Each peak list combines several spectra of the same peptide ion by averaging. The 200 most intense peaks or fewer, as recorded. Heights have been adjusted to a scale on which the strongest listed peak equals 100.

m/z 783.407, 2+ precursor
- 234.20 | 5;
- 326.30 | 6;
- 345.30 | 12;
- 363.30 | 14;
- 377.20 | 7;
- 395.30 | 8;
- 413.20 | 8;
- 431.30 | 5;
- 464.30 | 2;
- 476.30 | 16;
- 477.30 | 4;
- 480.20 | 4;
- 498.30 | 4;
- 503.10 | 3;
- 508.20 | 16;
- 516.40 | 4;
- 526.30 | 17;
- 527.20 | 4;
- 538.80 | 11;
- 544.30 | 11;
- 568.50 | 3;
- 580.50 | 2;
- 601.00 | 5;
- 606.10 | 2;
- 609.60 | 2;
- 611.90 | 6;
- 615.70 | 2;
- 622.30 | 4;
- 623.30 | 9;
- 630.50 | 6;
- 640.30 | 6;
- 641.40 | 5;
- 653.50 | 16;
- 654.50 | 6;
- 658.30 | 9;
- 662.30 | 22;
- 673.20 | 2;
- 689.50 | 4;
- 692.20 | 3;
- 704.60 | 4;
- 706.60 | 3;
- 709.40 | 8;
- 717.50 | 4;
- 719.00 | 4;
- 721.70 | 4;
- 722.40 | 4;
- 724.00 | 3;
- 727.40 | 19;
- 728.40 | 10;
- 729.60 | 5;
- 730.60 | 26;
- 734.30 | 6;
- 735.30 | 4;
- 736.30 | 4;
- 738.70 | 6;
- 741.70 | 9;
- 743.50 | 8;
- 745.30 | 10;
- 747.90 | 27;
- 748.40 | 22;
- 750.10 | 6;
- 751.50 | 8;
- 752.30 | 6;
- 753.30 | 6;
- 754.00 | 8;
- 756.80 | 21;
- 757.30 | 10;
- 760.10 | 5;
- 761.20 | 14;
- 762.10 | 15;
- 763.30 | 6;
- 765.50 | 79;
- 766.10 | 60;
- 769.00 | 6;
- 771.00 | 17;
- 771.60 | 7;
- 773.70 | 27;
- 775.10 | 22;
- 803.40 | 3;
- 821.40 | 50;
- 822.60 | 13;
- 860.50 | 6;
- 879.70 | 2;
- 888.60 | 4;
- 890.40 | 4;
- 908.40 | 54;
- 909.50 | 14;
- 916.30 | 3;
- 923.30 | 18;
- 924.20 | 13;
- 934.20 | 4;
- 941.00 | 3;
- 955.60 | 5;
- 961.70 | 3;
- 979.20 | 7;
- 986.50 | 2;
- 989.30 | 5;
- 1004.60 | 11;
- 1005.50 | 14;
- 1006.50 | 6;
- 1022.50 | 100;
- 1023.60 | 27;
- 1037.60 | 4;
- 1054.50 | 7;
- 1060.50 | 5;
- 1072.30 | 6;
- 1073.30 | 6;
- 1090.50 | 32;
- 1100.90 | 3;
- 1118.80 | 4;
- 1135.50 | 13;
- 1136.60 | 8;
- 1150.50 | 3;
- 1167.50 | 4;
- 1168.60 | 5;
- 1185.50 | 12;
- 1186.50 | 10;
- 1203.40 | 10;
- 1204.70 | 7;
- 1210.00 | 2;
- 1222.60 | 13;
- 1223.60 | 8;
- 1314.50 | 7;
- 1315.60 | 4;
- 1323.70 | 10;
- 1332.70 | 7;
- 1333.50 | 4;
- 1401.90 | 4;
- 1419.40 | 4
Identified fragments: 234.20 is y2, 363.30 is y3, 413.20 is b4-H2O, 431.30 is b4, 476.30 is y4, 477.30 is y4 iso1, 526.30 is b5-H2O, 527.20 is b5-H2O iso1, 544.30 is b5, 623.30 is y5, 640.30 is b6-H2O, 653.50 is y12-H2O++, 658.30 is b6, 662.30 is y12++, 727.40 is b7-H2O, 728.40 is b7-H2O iso1, 745.30 is b7, 803.40 is y7-H2O, 821.40 is y7, 822.60 is y7 iso1, 890.40 is y8-H2O, 908.40 is y8, 909.50 is y8 iso1, 1005.50 is y9-NH3, 1006.50 is y9-NH3 iso1, 1022.50 is y9, 1023.60 is y9 iso1, 1090.50 is b10, 1135.50 is y10, 1136.60 is y10 iso1, 1185.50 is b11-H2O, 1186.50 is b11-H2O iso1, 1222.60 is y11, 1223.60 is y11 iso1, 1323.70 is y12, 1332.70 is b12, 1333.50 is b12 iso1
Shortlist:
1. EITSLNSPTFIESK	0.99
Mods: none; Chemical formula: C69H112N16O25; Species: Schizosaccharomyces pombe; Stretches of unproven order: E1-I2, P8-T9, S13-K14

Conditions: Source species: Schizosaccharomyces pombe. Precursors were fragmented using CID. MS2 resolution: low (0.5 m/z tolerance).